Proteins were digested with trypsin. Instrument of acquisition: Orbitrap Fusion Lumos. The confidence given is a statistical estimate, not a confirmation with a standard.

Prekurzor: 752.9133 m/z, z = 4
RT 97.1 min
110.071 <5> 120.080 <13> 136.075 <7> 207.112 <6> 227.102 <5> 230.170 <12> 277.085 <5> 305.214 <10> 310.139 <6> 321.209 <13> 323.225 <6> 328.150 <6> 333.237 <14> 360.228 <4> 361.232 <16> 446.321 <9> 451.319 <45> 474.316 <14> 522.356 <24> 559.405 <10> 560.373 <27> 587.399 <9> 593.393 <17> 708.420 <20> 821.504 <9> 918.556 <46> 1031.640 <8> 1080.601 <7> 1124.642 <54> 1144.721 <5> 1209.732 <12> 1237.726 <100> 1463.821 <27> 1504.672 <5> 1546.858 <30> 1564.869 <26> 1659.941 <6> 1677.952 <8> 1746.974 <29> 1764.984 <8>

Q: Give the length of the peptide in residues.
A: Residues: 18.

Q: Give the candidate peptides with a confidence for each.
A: (tmtpro)-K(tmtpro)EEEIPETISFEM(ox)LDAAK(tmtpro)
Probability correct: 99%

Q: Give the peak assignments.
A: 451.319 y1, 522.356 y2, 593.393 y3, 708.420 y4, 821.504 y5, 1124.642 b4, 1237.726 b5, 1463.821 b7, 1564.869 b8, 1677.952 b9, 1764.984 b10, 1546.858 b8-H2O, 1659.941 b9-H2O, 1746.974 b10-H2O, 1209.732 a5, 227.102 internal-PE, 277.085 internal-EM(ox), 310.139 internal-PET-H2O, 328.150 internal-PET, 120.080 Imm-F, 305.214 whole tag

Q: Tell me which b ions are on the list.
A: b4, b5, b7, b8, b9 and b10.

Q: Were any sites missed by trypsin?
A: The enzyme failed to cut after K1, giving a count of 1.

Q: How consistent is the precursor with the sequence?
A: The deviation from the calculated m/z of 752.9134 is -0.1 ppm.